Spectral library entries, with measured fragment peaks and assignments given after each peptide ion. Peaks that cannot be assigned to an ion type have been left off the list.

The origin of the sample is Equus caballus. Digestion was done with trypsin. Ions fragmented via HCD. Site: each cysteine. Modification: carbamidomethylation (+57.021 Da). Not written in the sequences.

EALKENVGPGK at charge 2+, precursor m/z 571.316
147.1129 95 y1
155.0816 49 int. GP
173.0922 68 a2
183.0763 15 b2-H2O
186.1242 13 y2-H2O
201.0874 57 b2
204.1339 36 y2
242.1860 13 int. LK
258.1447 7 int. KE
283.1758 10 y3-H2O
301.1866 83 y3
340.1964 13 y4-H2O
358.2079 91 y4
414.7320 29 y8²⁺
457.2754 13 y5
471.2708 29 y9²⁺
506.7933 9 y10²⁺
553.2960 14 b5-H2O
562.3101 52 precursor-H2O²⁺
667.3383 11 b6-H2O
682.3507 13 y7-H2O
683.3357 7 y7-NH3
700.3638 100 y7
828.4537 66 y8
941.5518 14 y9
Assignment confidence: secure, 99%

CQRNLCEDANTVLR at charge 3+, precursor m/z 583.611
175.1191 97 y1
271.1766 25 y2-NH3
280.1240 40 b4²⁺
287.1346 30 int. ANT
288.2032 37 y2
336.6646 25 b5²⁺
387.2710 30 y3
405.1055 20 int. CED
445.1962 24 b3
488.3194 59 y4
531.2493 21 a4
542.2167 24 b4-NH3
559.2388 100 b4
585.3395 34 y5-NH3
602.3643 86 y5
644.3325 70 a5
656.3694 22 y6-NH3
672.3245 91 b5
673.4111 72 y6
788.4360 80 y7
832.3534 24 b6
899.4545 24 y8-H2O
917.4725 53 y8
1076.4299 28 b8
1077.4865 27 y9
Assignment confidence: secure, 99%